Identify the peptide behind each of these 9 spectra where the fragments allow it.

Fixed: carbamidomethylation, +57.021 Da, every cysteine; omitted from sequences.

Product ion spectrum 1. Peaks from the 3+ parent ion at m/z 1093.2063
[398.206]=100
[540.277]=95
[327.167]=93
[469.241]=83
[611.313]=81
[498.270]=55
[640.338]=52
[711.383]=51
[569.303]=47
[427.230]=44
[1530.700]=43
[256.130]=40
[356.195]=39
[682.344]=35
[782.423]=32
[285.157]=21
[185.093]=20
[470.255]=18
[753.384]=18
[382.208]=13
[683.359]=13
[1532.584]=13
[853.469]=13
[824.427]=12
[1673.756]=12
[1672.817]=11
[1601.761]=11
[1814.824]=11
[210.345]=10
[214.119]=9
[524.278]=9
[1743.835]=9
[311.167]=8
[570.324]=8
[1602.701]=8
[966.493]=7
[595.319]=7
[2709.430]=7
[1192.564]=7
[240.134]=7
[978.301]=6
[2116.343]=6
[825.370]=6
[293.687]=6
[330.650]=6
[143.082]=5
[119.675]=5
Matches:
  [Acetyl]-AAAAAAAAAAAAAAAAAAAAAAAAPSGGGGGEEERLEEK - strong, 90%
Bond coverage: 15 of 38 | Stretches of unproven order: A1-A2, P25-K39
Peak labels:
- y15+, 1530.700
- y16+ +A, 1601.761
- y18+ +AA, 1743.835
- y19+ +A, 1814.824
- b2+ +[Acetyl]-AA, 185.093
- b3+ +A, 256.130
- b4+ +A, 327.167
- b5+ +A, 398.206
- b6+ +A, 469.241
- b7+ +A, 540.277
- b8+ +A, 611.313
- b9+ +A, 682.344
- b10+ +A, 753.384
- b11+ +A, 824.427
- b13+ +AA, 966.493
- AA internal, 143.082
- AAA internal, 214.119
- AAP internal, 240.134
- AAAA internal, 285.157

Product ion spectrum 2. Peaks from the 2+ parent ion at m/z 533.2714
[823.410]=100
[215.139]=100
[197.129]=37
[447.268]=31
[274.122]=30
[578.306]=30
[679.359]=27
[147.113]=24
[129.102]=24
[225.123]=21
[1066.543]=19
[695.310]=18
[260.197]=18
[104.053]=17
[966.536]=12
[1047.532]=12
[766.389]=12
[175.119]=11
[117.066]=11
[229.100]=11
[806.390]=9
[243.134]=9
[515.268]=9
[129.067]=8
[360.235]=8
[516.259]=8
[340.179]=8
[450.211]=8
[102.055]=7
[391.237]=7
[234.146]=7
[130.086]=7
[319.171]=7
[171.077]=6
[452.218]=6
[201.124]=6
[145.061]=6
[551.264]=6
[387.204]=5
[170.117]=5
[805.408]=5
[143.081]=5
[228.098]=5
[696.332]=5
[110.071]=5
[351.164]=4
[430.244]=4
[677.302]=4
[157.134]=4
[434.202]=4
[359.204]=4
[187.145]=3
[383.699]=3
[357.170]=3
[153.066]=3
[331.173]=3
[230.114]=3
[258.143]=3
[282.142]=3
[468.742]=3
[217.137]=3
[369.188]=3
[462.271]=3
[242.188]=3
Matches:
  EIGSTMSGRK - very strong, 99%
Bond coverage: 7 of 9 | Stretches of unproven order: E1-I2, G8-R9
Peak labels:
- y1+ +K, 147.113
- y3+ +GR, 360.235
- y4+ +S, 447.268
- y5+ +M, 578.306
- y6+ +T, 679.359
- y6++, 340.179
- y7+ +S, 766.389
- y7++, 383.699
- y8+ +G, 823.410
- b2+ +EI, 243.134
- y1-H2O+, 129.102
- y1-NH3+, 130.086
- y4-NH3+, 430.244
- y6-H2O++, 331.173
- y8-H2O+, 805.408
- y8-NH3+, 806.390
- b2-H2O+, 225.123
- b3-H2O+, 282.142
- a1+, 102.055
- a2+, 215.139
- GS-CO internal, 117.066
- GS internal, 145.061
- IGS internal, 258.143
- imm. M, 104.053

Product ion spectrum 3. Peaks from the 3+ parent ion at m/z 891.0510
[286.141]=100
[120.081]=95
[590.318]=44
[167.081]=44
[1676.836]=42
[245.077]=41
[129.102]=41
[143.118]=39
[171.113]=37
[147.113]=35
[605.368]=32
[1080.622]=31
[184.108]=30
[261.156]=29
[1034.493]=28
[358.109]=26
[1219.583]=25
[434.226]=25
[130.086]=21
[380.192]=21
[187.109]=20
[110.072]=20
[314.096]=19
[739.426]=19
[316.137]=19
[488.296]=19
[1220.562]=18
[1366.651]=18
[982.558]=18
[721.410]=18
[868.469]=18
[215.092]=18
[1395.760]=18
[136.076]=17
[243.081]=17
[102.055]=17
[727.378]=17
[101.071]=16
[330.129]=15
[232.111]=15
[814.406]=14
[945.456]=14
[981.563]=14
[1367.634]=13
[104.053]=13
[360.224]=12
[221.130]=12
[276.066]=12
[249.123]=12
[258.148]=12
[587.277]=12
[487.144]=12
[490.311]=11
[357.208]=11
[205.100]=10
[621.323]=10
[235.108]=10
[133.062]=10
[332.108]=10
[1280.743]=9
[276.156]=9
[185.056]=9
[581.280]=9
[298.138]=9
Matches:
  QMDESSFTMTFFGQGYSHGVSAEK - strong, 90%
Bond coverage: 9 of 23 | Stretches of unproven order: Q1-F11, G13-Q14, G15-Y16, G19-V20, S21-A22
Peak labels:
- y1+ +K, 147.113
- y2+ +E, 276.156
- y4+ +SA, 434.226
- y6+ +GV, 590.318
- y7+ +H, 727.378
- y8+ +S, 814.406
- y10+ +GY, 1034.493
- y12+ +GQ, 1219.583
- y13+ +F, 1366.651
- y1-H2O+, 129.102
- y1-NH3+, 130.086
- y2-H2O+, 258.148
- b2-NH3+, 243.081
- b3-NH3+, 358.109
- b4-NH3+, 487.144
- a1+, 101.071
- a2+, 232.111
- DES internal, 332.108
- imm. E, 102.055
- imm. M, 104.053
- imm. H, 110.072
- imm. F, 120.081
- imm. Y, 136.076

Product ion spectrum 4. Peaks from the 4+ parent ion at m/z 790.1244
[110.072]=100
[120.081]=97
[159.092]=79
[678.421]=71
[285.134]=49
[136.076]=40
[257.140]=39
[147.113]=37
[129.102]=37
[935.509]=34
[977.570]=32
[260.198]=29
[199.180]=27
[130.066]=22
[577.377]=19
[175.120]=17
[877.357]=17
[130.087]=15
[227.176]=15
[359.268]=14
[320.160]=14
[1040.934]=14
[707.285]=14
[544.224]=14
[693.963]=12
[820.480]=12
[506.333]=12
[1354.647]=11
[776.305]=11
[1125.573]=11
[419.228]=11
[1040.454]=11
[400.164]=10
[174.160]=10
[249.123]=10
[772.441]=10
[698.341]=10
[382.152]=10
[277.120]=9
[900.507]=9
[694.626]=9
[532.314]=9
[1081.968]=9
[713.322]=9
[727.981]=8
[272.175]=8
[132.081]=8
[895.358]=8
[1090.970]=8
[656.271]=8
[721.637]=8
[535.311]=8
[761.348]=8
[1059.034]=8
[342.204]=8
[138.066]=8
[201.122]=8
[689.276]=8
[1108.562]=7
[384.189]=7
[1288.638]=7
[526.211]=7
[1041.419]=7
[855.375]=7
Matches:
  HFDGSYSTFGEHRGNSEGNTWLTAFVLK - strong, 90%
Bond coverage: 14 of 27 | Stretches of unproven order: H1-F2, G4-S5, S7-T8, F9-R13, G14-N19, W21-L22
Peak labels:
- y1+ +K, 147.113
- y2+ +L, 260.198
- y3+ +V, 359.268
- y4+ +F, 506.333
- y5+ +A, 577.377
- y6+ +T, 678.421
- y8+ +WL, 977.570
- b2+ +HF, 285.134
- b3+ +D, 400.164
- b5+ +GS, 544.224
- b6+ +Y, 707.285
- b8+ +ST, 895.358
- b13++, 761.348
- b19++, 1040.454
- b19+++, 693.963
- b20++ +T, 1090.970
- y1-H2O+, 129.102
- y1-NH3+, 130.087
- b3-H2O+, 382.152
- b5-H2O+, 526.211
- b6-H2O+, 689.276
- b7-H2O+, 776.305
- b8-H2O+, 877.357
- b20-H2O++, 1081.968
- a2+, 257.140
- TF internal, 249.123
- TAF internal, 320.160
- TAFV internal, 419.228
- imm. H, 110.072
- imm. F, 120.081
- imm. Y, 136.076
- imm. W, 159.092

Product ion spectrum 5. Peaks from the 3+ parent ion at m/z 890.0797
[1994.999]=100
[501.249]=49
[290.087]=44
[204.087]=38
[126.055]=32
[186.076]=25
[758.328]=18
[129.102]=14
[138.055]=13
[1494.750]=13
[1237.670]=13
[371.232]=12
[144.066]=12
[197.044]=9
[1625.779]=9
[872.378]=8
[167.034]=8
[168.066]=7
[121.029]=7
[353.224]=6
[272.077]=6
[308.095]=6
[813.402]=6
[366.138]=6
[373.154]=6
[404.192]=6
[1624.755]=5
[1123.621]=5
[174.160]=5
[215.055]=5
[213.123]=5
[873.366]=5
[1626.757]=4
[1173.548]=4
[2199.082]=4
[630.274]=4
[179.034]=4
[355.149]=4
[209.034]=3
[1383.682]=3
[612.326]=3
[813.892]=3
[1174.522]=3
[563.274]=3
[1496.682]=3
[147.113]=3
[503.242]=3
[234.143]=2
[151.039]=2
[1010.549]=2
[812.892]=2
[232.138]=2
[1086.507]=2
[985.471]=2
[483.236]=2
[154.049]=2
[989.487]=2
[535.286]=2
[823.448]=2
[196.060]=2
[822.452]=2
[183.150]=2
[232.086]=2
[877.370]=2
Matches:
  GCIIGFDEYMNLVLDDAEEIHSK - weak, 60%
  anything else - weak, 40%
Peak labels:
- y1+ +K, 147.113
- y2+ +S, 234.143
- y7+, 813.402
- b5+, 501.249
- b14+, 1625.779
- y1-H2O+, 129.102
- b5-H2O+, 483.236

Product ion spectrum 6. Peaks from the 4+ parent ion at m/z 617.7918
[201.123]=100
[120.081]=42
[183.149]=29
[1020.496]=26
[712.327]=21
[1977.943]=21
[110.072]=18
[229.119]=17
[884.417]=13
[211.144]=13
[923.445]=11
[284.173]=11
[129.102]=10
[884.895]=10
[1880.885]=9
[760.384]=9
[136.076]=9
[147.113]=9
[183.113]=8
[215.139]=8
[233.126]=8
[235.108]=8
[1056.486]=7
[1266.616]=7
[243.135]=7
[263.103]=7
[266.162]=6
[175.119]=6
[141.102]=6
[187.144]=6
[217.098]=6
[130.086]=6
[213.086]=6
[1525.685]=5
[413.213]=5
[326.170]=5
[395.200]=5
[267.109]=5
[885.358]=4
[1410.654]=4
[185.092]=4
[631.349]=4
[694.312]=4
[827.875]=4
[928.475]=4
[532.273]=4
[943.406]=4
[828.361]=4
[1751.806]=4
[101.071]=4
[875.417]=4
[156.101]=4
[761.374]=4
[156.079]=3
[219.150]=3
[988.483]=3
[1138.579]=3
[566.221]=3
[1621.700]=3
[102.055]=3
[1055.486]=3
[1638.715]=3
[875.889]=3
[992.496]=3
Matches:
  DLFDPIIEDRHGGYQPSDEHK - very strong, 99%
Bond coverage: 11 of 20 | Stretches of unproven order: D1-L2, F3-D4, R10-Q15, P16-D18
Peak labels:
- y1+ +K, 147.113
- y2+ +H, 284.173
- y3+ +E, 413.213
- y6+ +PSD, 712.327
- y12+, 1410.654
- y13+ +D, 1525.685
- y14++ +E, 827.875
- y15++ +I, 884.417
- y16+ +I, 1880.885
- y17+ +P, 1977.943
- b2+ +DL, 229.119
- y1-H2O+, 129.102
- y1-NH3+, 130.086
- y2-H2O+, 266.162
- y3-H2O+, 395.200
- y6-H2O+, 694.312
- y15-NH3++, 875.889
- a2+, 201.123
- PI-CO internal, 183.149
- PS internal, 185.092
- PI internal, 211.144
- DP internal, 213.086
- IE-CO internal, 215.139
- FD-CO internal, 235.108
- IE internal, 243.135
- FD internal, 263.103
- EH internal, 267.109
- DPI internal, 326.170
- PSDEH internal, 566.221
- imm. Q, 101.071
- imm. E, 102.055
- imm. H, 110.072
- imm. F, 120.081
- imm. Y, 136.076

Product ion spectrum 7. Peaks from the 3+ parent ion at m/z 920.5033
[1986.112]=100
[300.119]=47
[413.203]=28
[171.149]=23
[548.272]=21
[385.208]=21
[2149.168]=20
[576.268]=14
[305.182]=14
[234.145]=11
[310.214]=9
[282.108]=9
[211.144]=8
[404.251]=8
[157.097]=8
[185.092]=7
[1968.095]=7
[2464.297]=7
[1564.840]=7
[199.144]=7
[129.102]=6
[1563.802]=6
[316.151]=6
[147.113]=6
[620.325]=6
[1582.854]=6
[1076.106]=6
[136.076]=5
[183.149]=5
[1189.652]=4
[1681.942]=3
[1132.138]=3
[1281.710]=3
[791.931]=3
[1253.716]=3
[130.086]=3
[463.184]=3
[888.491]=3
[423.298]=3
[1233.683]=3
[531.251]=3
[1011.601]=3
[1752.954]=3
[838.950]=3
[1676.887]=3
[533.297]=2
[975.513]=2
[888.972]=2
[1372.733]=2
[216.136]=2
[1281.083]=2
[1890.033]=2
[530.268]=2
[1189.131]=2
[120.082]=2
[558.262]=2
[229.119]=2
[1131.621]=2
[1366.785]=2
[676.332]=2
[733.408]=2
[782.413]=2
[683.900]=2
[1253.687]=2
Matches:
  VVPSDLYPLVLGFLRDNQLSEVASK - very strong, 99%
Bond coverage: 18 of 24 | Stretches of unproven order: P8-L9, F13-D16, N17-Q18
Peak labels:
- y1+ +K, 147.113
- y2+ +S, 234.145
- y3+ +A, 305.182
- y4+ +V, 404.251
- y5+ +E, 533.297
- y6+ +S, 620.325
- y7+ +L, 733.408
- y9+ +NQ, 975.513
- y14+, 1563.802
- y14++, 782.413
- y15+ +L, 1676.887
- y15++, 838.950
- y16++ +V, 888.491
- y18+ +PL, 1986.112
- y19+ +Y, 2149.168
- y20++ +L, 1131.621
- y21++ +D, 1189.131
- y22+ +S, 2464.297
- b2+ +VV, 199.144
- b12+, 1253.716
- y1-H2O+, 129.102
- y1-NH3+, 130.086
- y2-H2O+, 216.136
- y18-H2O+, 1968.095
- a2+, 171.149
- PS-CO internal, 157.097
- PL-CO internal, 183.149
- PS internal, 185.092
- PL internal, 211.144
- DL internal, 229.119
- PSD-H2O internal, 282.108
- PSD internal, 300.119
- PLV internal, 310.214
- SDL internal, 316.151
- PSDL internal, 413.203
- PLVL internal, 423.298
- PSDLY internal, 576.268
- imm. F, 120.082
- imm. Y, 136.076

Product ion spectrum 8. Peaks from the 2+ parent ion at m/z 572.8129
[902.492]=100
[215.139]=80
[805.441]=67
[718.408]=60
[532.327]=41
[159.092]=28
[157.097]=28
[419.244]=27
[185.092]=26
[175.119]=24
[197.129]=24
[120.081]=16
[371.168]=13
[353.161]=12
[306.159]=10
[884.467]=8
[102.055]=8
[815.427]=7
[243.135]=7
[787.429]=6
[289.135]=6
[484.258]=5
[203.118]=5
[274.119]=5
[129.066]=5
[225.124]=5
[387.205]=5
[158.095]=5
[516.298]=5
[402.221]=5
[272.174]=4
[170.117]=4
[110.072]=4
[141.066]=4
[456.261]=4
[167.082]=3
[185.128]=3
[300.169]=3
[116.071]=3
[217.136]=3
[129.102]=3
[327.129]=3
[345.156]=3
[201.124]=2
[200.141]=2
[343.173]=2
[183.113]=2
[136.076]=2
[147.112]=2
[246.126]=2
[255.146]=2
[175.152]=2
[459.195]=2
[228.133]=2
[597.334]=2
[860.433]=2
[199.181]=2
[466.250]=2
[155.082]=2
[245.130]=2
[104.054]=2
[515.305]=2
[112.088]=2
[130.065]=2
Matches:
  ELPSWILMR - very strong, 99%
Bond coverage: 7 of 8 | Stretches of unproven order: E1-L2
Peak labels:
- y1+ +R, 175.119
- y2+ +M, 306.159
- y3+ +L, 419.244
- y4+ +I, 532.327
- y5+ +W, 718.408
- y6+ +S, 805.441
- y7+ +P, 902.492
- b2+ +EL, 243.135
- y2-NH3+, 289.135
- y3-NH3+, 402.221
- y4-NH3+, 515.305
- y6-H2O+, 787.429
- b2-H2O+, 225.124
- a1+, 102.055
- a2+, 215.139
- PS-CO internal, 157.097
- PS-H2O internal, 167.082
- PS internal, 185.092
- LM-CO internal, 217.136
- LM internal, 245.130
- SW-CO internal, 246.126
- WI-CO internal, 272.174
- SW internal, 274.119
- WI internal, 300.169
- SWI internal, 387.205
- LPSW internal, 484.258
- imm. M, 104.054
- imm. R-NH3, 112.088
- imm. W, 159.092

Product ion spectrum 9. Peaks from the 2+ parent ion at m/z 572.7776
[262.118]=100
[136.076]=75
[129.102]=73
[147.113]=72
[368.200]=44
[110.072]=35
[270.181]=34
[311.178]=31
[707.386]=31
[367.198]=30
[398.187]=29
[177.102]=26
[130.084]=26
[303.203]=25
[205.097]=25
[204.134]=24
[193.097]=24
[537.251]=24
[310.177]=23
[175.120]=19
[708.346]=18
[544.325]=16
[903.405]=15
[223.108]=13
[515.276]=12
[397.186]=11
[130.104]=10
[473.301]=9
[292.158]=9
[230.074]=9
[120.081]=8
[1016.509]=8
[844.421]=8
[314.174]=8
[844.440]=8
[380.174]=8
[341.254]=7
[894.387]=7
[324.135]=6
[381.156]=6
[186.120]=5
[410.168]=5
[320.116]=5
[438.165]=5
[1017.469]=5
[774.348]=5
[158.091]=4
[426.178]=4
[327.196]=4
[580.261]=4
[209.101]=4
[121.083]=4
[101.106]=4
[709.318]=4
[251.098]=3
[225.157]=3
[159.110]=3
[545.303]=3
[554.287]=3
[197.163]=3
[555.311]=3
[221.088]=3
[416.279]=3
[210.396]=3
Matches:
  DNAHYAVQAR - weak, 50%
  anything else - weak, 50%
Peak labels:
- y1+ +R, 175.120
- y5+, 544.325
- y6+ +Y, 707.386
- y7+ +H, 844.440
- b2+ +DN, 230.074
- b4+ +AH, 438.165
- y1-NH3+, 158.091
- imm. H, 110.072
- imm. Y, 136.076

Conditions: The sample analysed here came from Rattus norvegicus. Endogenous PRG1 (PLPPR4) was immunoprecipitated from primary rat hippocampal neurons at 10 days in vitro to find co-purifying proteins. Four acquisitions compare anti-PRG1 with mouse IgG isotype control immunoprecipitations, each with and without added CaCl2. The digestion used trypsin. The experiment used Q Exactive HF-X as its mass spectrometer. Multiply charged fragments may be listed at their singly charged m/z, since the data were charge-deconvoluted.